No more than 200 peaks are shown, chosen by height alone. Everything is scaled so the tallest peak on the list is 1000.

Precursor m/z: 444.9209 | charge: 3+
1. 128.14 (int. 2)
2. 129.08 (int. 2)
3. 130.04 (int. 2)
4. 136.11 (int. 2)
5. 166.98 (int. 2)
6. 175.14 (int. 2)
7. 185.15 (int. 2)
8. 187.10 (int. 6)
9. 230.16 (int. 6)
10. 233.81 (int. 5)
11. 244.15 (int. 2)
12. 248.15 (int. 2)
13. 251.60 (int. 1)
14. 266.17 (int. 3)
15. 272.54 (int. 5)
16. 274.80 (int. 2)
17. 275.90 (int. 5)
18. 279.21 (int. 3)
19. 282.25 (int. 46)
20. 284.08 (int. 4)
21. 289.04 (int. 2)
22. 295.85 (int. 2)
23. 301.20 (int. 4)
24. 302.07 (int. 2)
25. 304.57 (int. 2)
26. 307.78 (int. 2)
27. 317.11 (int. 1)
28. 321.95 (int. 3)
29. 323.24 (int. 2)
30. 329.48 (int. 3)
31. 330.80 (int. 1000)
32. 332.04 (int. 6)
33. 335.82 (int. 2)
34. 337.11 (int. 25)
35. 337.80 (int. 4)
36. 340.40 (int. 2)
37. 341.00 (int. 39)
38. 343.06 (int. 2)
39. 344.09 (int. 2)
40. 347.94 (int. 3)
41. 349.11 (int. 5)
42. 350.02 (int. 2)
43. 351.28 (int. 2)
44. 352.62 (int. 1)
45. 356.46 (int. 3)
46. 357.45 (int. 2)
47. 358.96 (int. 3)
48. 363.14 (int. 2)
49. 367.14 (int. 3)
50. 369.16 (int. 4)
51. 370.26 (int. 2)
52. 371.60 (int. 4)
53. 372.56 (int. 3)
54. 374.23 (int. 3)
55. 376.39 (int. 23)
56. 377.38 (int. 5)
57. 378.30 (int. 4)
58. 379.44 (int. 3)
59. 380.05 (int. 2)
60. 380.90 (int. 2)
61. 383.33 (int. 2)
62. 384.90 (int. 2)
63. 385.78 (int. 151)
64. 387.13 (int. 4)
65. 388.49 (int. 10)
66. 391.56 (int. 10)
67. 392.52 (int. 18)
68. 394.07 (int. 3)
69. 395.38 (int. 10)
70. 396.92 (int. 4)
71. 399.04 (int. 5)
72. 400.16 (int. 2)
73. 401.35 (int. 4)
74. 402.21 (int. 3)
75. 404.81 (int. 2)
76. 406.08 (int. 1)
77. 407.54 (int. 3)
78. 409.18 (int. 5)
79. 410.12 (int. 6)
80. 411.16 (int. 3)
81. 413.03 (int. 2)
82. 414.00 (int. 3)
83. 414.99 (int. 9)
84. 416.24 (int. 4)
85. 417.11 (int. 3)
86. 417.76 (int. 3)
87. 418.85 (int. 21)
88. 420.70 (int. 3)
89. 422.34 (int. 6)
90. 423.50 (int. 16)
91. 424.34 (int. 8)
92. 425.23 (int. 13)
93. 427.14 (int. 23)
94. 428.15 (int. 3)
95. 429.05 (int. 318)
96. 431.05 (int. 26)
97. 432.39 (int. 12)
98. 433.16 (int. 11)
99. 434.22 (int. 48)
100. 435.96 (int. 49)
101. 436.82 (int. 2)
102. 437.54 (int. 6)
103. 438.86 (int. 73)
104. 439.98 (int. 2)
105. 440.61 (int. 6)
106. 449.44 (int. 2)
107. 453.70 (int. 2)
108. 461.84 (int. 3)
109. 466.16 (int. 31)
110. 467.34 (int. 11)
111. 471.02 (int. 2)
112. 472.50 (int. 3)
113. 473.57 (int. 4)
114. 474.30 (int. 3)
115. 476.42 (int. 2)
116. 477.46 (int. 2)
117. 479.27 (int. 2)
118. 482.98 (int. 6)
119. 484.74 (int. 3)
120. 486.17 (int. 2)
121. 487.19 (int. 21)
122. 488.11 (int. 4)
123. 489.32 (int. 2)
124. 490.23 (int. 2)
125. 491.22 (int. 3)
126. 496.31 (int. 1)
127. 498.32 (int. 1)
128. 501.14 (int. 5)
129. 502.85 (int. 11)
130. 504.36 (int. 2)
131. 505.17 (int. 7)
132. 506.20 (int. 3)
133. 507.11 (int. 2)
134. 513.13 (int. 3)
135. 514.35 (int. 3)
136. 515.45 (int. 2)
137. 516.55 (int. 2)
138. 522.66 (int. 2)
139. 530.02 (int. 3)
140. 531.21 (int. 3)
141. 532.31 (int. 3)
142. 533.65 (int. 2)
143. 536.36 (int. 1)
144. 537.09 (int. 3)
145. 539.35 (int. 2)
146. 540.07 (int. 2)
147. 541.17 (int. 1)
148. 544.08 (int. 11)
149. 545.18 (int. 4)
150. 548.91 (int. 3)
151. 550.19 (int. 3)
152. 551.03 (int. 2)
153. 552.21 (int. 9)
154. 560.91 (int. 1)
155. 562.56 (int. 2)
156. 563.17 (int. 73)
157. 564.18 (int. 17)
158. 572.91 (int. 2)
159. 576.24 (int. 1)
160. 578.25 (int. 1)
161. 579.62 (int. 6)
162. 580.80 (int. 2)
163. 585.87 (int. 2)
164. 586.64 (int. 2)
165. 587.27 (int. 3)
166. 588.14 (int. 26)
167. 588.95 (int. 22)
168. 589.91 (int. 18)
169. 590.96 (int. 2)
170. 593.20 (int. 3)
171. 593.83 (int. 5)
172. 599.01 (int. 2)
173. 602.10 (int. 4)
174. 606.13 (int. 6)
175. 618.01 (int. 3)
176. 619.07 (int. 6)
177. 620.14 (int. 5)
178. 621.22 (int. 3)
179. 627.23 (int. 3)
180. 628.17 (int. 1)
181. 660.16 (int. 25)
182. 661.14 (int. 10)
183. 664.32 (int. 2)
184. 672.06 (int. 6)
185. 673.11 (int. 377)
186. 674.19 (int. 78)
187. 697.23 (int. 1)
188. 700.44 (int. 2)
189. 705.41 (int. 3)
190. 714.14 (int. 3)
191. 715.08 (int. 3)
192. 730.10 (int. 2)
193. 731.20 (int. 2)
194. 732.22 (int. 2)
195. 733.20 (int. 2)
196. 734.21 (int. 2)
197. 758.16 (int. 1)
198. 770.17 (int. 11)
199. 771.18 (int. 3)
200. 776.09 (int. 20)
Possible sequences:
1. (+229.16)-GSLGEPPPPPR (99%)
Modified residues: a TMT 6/10/11-plex tag on the N-terminus; Calculated monoisotopic mass: 1331.7400 Da; Error: +0.6 ppm; Bonds covered: 4 of 10; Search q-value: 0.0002; Taxon: Mus musculus; Residues the ladder does not order: G1-L3, G4-E5, P8-R11
Fragment matches:
330.80  y6++
673.11  b5
385.78  b6++
674.19  b5 13C
563.17  y5
438.86  precursor-H2O+++
434.22  b7++
282.25  y5++
466.16  y4
337.11  b5++
660.16  y6
487.19  b3
564.18  y5 13C
467.34  y4 13C
661.14  y6 13C
488.11  b3 13C

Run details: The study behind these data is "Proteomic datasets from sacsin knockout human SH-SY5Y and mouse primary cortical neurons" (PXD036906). organism=Mus musculus. The proteins underwent trypsin digestion. Fragmentation was carried out by CID. Expect fragment mass errors of up to 0.5 m/z.